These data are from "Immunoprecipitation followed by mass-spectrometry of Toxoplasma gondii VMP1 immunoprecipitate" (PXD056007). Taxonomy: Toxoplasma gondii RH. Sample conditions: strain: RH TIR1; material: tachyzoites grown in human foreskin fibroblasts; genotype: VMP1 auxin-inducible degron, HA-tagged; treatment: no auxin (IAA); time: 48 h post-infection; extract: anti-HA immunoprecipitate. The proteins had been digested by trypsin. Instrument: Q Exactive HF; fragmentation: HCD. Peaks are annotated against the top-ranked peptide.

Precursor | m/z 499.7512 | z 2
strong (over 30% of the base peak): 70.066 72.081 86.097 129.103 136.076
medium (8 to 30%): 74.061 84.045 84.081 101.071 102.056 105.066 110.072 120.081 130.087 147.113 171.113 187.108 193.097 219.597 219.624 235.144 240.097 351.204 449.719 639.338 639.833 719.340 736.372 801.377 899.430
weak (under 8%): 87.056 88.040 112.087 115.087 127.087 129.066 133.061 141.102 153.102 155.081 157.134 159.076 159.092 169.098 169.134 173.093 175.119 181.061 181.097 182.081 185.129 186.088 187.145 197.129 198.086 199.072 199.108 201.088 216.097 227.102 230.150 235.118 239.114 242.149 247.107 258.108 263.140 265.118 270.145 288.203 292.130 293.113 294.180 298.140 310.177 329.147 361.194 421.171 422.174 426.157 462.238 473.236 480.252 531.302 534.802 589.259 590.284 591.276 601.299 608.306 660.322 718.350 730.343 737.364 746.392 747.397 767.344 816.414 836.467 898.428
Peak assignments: 147.113 y1+ +K, 294.180 y2+ +F, 351.204 y3+ +G, 480.252 y4+ +E, 608.306 y5+ +Q, 736.372 y6+ +Q, 899.430 y7+ +Y, 263.140 b2+ +VY, 129.103 y1-H2O+, 130.087 y1-NH3+, 462.238 y4-H2O+, 591.276 y5-NH3+, 718.350 y6-H2O+, 719.340 y6-NH3+, 235.144 a2+, 72.081 Imm-V, 84.045 Imm-E-H2O, 84.081 Imm-K-NH3, 101.071 Imm-Q, 102.056 Imm-E, 120.081 Imm-F, 136.076 Imm-Y
Peptide: VYQQEGFK, high
Modified residues: none
Formula: C46H67N11O14
Theoretical neutral mass: 997.4869 Da
Matched intensity: 48%
From protein: ADP/ATP translocase (BN1205_001930, B9PRA8)
Order not shown by the fragments: none